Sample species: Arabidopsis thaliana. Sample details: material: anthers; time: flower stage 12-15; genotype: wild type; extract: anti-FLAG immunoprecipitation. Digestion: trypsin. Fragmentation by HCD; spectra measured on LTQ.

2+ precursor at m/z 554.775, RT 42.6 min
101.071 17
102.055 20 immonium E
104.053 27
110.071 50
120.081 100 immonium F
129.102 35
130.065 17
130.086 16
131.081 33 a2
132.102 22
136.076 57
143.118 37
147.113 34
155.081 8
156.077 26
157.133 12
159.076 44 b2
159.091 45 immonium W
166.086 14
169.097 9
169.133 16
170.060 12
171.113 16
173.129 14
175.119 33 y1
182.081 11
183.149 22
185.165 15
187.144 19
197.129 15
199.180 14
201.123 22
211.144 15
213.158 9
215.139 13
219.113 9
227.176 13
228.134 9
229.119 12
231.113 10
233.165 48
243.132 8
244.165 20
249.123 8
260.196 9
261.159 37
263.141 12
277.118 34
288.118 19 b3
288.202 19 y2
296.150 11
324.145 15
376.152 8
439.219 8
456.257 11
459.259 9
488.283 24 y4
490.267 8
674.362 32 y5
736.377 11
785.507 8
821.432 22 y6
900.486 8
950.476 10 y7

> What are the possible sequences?
SAEFWAELR, 99%

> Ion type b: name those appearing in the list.
b2 and b3.

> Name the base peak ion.
The m/z 120.081 peak is immonium F, meaning the immonium ion of phenylalanine.

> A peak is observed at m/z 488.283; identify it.
At m/z 488.283: y4, corresponding to the last 4 residues (AELR), charge 1+.

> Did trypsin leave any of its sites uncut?
Missed cleavages: none.